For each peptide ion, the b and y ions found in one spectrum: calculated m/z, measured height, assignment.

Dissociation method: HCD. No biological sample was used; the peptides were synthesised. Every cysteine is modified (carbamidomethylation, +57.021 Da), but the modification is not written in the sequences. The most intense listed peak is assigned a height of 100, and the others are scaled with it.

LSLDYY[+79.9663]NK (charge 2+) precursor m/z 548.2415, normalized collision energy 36
147.113 26 y1
201.123 72 b2
261.156 50 y2
504.185 70 y3
667.249 92 y4
782.276 100 y5
895.360 41 y6
982.392 54 y7

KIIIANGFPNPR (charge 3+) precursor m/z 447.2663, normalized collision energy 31
175.119 5 y1
242.137 12 y4++
242.186 2 b2
272.172 11 y2
327.221 1 b6++
355.270 4 b3
355.732 2 b7++
386.215 7 y3
468.354 8 b4
483.267 100 y4
539.392 8 b5
630.336 2 y5
687.357 3 y6
710.456 13 b7

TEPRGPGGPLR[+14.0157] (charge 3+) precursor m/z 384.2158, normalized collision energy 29
189.135 6 y1
200.139 1 y3++
231.098 7 b2
302.219 1 y2
399.271 2 y3
412.248 2 y8++
456.293 1 y4
460.775 100 y9++
513.314 2 y5
525.296 3 y10++
610.367 2 y6
667.389 9 y7

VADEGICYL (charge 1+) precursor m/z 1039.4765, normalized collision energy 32
132.102 5 y1
171.113 21 b2
286.140 58 b3
295.165 25 y2
415.182 81 b4
455.196 92 y3
472.204 100 b5
568.280 5 y4
585.288 49 b6
745.319 17 b7
754.344 4 y6
908.382 8 b8

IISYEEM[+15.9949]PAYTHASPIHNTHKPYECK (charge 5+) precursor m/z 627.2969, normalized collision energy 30
147.113 9 y1
227.175 46 b2
307.143 26 y2
314.207 8 b3
348.655 3 y5++
436.186 3 y3
531.755 2 y8++
588.777 6 y9++
599.249 3 y4
606.313 15 b5
606.962 11 y15+++
640.644 8 y16+++
657.306 15 y10++
694.999 20 y17+++
696.302 42 y5
718.678 9 y18+++
735.356 9 b6
751.029 100 y19+++
762.375 22 y12++
800.040 22 y20+++
805.891 18 y13++
824.397 14 y6
841.409 22 y14++
843.055 11 y21+++
886.069 15 y22+++
909.939 17 y15++
910.432 18 b16++
960.463 17 y16++
961.456 17 y7
1041.994 11 y17++
1062.504 8 y8
1126.039 26 y19++
1176.547 3 y9

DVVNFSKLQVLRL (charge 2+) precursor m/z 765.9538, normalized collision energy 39
215.103 100 b2
288.203 16 y2
314.171 26 b3
401.287 14 y3
428.214 8 b4
435.300 6 y7++
478.816 5 y8++
500.355 16 y4
552.350 5 y9++
575.282 5 b5
609.372 6 y10++
628.414 49 y5
658.906 4 y11++
700.406 1 b12++
741.498 49 y6
869.593 24 y7
903.493 1 b8
956.625 57 y8
1103.693 29 y9
1217.736 36 y10
1316.805 9 y11

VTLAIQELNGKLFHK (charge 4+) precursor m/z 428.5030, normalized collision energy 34
147.113 67 y1
201.123 65 b2
284.172 42 y2
314.207 40 b3
365.224 13 y6++
385.245 100 b4
422.245 36 y7++
431.240 40 y3
478.787 24 y8++
498.329 13 b5
543.309 33 y9++
544.324 40 y4
607.338 16 y10++
672.419 16 y5
699.399 15 y12++
729.441 53 y6
843.484 29 y7
956.568 24 y8
1085.610 7 y9

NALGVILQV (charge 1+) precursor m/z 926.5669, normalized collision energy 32
186.087 18 b2
246.145 22 y2
299.171 45 b3
356.193 84 b4
359.229 11 y3
455.261 100 b5
472.313 5 y4
568.345 42 b6
681.429 9 b7
809.488 4 b8

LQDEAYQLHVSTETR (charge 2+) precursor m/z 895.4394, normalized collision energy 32
175.119 9 y1
242.150 27 b2
276.167 34 y2
357.177 20 b3
405.209 8 y3
415.212 4 y7++
471.754 2 y8++
486.219 10 b4
506.257 9 y4
535.783 3 y9++
557.257 10 b5
593.289 71 y5
617.315 9 y10++
652.833 9 y11++
692.357 47 y6
717.355 16 y12++
720.320 12 b6
774.868 19 y13++
829.416 100 y7
838.897 8 y14++
848.378 8 b7
942.500 60 y8
961.463 5 b8
1070.559 58 y9
1098.521 19 b9
1197.590 15 b10
1233.622 43 y10
1284.622 2 b11
1304.659 24 y11
1433.702 6 y12
1514.712 1 b13
1548.729 18 y13

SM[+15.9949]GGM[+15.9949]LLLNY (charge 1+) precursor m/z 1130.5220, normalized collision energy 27
296.124 9 y2
496.153 37 b5
609.237 81 b6
722.321 100 b7
835.405 54 b8
839.433 11 y7
949.448 41 b9